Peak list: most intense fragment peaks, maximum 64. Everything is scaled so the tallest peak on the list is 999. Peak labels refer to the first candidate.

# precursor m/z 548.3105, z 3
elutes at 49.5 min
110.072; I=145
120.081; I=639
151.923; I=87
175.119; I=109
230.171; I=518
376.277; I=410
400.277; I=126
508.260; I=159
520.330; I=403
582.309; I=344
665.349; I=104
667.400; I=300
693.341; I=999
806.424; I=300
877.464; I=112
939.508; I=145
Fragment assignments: 376.277 is y1, 520.330 is y3, 667.400 is y4, 508.260 is b2, 693.341 is b4, 806.424 is b5, 877.464 is b6, 665.349 is a4, 120.081 is imm F, 230.171 is intact tag
Best hit: [TMT6plex]-YDGQIAVFGSK[TMT6plex]
Assignment confidence: high
Other candidates: none in contention
PTMs: a TMT 6/10/11-plex tag on the N-terminus and a TMT 6/10/11-plex tag on K11
Precursor error: -2.1 ppm
Intensity explained: 80%
Bond coverage: 7 of 10
Protein match: E1 ubiquitin-activating enzyme (uba1, A0A8M2B975)
Taxon: Danio rerio
Neutral mass: 1641.910 Da
Residues the ladder does not order: Y1-D2, G3-Q4, G9-S10

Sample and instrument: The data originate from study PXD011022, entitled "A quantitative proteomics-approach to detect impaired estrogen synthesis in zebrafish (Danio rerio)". Sample from Danio rerio. Conditions of this sample: material: testis; time: 21 days exposure. Digestion was done with trypsin. Data were collected on Q Exactive.